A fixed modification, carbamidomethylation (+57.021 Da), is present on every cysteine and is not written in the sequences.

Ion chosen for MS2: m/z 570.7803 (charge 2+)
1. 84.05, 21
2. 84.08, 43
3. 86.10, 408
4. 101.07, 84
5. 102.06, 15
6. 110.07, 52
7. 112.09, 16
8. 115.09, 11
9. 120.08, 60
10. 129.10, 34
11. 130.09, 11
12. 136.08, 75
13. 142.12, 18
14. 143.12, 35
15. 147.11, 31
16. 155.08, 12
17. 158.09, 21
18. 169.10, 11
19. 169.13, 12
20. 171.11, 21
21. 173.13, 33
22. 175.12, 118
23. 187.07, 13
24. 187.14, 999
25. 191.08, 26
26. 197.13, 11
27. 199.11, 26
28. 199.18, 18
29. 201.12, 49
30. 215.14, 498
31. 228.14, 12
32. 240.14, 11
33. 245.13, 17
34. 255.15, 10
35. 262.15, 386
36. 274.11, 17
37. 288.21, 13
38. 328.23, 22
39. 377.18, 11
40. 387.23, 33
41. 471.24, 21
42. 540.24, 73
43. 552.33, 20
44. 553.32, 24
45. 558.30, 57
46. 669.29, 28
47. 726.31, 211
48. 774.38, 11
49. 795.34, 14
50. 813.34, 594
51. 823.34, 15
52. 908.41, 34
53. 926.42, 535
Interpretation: TLLSGEYDSR
Estimated confidence: 0.99
Modifications: none | Molecular formula: C48H77N13O19 | Monoisotopic mass: 1139.5459 Da | Precursor mass error: +0.2 ppm | Bond coverage: 8 of 9 | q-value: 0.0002 | Protein match: Peptide chain release factor 2 (prfB, A0ABY3Z5C9) | Taxon: Streptomyces rimosus | Precursor neutral mass: 1139.546 Da | Order not shown by the fragments: T1-L2
Peaks accounted for:
y1+ 175.12
y2+ 262.15
y3+ 377.18
y4+ 540.24
y5+ 669.29
y6+ 726.31
y7+ 813.34
y8+ 926.42
b2+ 215.14
b3+ 328.23
y1-NH3+ 158.09
y2-NH3+ 245.13
y8-H2O+ 908.41
b2-H2O+ 197.13
a2+ 187.14
internal LS-CO 173.13
internal GE 187.07
internal LS 201.12
internal SGE 274.11
imm E-H2O 84.05
imm L/I 86.10
imm E 102.06
imm R-NH3 112.09
imm Y 136.08

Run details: Sample source (organism): Streptomyces rimosus subsp. rimosus. Sample conditions: material: cells. Proteolytic enzyme: trypsin. MS/MS acquired on Q Exactive HF. Fragments with a clear isotope pattern were recalculated as singly charged ions.